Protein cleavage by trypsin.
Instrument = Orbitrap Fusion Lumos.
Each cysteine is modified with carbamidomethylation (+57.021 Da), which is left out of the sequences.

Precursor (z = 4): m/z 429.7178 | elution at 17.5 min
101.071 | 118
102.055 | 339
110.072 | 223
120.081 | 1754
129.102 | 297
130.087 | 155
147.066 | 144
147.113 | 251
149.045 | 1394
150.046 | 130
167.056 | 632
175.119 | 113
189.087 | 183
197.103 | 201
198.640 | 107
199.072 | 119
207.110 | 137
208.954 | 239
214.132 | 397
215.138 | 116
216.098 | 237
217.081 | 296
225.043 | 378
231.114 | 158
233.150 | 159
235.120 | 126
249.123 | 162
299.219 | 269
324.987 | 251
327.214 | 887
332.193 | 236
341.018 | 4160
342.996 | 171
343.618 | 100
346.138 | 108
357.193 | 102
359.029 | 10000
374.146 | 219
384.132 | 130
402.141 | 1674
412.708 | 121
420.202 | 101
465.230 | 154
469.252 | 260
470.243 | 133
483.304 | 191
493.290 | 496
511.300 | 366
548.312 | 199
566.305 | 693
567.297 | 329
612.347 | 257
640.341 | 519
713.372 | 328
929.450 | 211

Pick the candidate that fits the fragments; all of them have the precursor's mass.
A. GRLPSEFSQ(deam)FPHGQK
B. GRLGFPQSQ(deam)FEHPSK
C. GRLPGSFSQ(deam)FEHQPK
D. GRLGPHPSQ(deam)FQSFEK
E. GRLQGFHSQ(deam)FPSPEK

A, sequence GRLPSEFSQ(deam)FPHGQK.

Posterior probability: 0.95
Interpreted peaks:
- 120.081: imm. F
- 327.214: b3
- 566.305: y5
- 640.341: b6
- 493.290: b5-H2O
- 214.132: b2
- 511.300: b5
- 102.055: imm. E
- 713.372: y6
- 129.102: y1-H2O
- 299.219: a3
- 469.252: y4
- 612.347: a6
- 147.113: y1
- 332.193: y3
- 110.072: imm. H
- 929.450: y8
- 197.103: b2-NH3
- 483.304: a5
- 130.087: y1-NH3
- 465.230: y8++
- 101.071: imm. Q
- 357.193: y6++
- 420.202: internal-PHGQ